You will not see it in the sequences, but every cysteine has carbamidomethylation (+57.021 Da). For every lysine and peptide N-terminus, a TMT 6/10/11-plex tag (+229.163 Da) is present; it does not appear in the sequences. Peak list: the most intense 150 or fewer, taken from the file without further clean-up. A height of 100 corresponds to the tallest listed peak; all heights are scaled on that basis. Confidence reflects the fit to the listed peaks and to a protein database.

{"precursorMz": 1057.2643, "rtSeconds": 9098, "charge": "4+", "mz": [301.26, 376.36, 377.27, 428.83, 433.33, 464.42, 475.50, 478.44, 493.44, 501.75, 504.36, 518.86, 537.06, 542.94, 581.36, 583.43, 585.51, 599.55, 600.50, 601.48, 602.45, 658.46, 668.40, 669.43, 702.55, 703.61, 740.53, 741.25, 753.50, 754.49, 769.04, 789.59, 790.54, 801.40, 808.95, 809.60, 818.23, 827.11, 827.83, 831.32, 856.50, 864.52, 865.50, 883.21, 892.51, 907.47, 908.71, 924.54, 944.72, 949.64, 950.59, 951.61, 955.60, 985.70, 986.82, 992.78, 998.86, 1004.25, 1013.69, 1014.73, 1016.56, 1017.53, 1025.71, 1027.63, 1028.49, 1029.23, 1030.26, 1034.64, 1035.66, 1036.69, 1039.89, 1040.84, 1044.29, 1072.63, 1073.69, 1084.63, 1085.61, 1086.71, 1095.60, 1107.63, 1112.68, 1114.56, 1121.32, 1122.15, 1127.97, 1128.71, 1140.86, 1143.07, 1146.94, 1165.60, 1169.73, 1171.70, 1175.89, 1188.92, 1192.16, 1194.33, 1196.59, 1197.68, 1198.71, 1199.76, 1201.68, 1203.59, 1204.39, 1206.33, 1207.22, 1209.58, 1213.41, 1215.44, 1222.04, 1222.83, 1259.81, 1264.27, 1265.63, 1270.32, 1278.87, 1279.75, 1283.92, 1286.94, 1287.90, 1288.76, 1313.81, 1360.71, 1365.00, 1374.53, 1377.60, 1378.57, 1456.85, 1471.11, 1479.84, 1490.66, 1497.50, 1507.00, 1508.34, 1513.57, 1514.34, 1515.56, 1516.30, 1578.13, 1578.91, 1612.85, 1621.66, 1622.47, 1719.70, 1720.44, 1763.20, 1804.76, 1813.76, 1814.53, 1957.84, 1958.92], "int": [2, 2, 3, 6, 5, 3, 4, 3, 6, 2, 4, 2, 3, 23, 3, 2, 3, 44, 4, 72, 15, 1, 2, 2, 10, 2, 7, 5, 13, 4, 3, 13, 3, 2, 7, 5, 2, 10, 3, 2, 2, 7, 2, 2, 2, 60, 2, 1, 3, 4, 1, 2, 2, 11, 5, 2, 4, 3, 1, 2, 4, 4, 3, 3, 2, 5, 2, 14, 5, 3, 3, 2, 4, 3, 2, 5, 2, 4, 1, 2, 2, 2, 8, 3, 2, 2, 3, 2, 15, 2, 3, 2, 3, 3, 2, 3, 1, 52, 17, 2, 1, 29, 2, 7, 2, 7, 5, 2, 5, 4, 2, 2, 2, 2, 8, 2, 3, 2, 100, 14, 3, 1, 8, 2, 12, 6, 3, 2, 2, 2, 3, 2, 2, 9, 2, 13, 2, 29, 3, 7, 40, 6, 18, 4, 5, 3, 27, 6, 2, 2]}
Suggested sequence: THLCDVEIPGQGPMCESNSTMPGPSLESPVSTPAGK (prob. 99%)
Explained intensity: 57%; Bond coverage: 18 of 35; Protein match: Deaminated glutathione amidase (NIT1, Q86X76); Residues: 162-197; Measured neutral mass: 4225.028 Da; Order taken from the database: T1-L3, C4-D5, P9-E16, S17-S19, T20-M21, P22-G23, P24-S25, P29-V30, G35-K36
Assigned peaks:
301.26 y4++
428.83 b5++
433.33 y2
478.44 b6++
493.44 y8++
504.36 y3
542.94 b7++
581.36 b3
583.43 y4-H2O
599.55 b8++
601.48 y4
602.45 y4 isotope
702.55 y5
703.61 y5 isotope
789.59 y6
790.54 y6 isotope
827.11 y15++
955.60 b6
985.70 y8
1027.63 b16++
1034.64 y19-H2O++
1072.63 y9
1073.69 y9 isotope
1084.63 b7
1085.61 b7 isotope
1169.73 a8
1171.70 b19++
1197.68 b8
1198.71 b8 isotope
1278.87 b21-H2O++
1287.90 b21++
1365.00 b23++
1456.85 b25++
1513.57 b26++
1515.56 y28++
1578.13 b27++
1621.66 b28++
1719.70 b30++
1813.76 b32++

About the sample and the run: The specimen is from Homo sapiens. Experimental condition: run type: fraction series; strain: Jurkat; material: cells; health: T-cell acute lymphoblastic leukemia cell line; time: 4 hours; tmt channels: vehicle (DMSO) x3, ALV1 1 µM, ALV2 1 µM; fraction: 16. Proteolysis: trypsin. Which instrument and fragmentation? Orbitrap Fusion Lumos and CID. Low-resolution MS/MS; allow 0.5 m/z on fragment masses.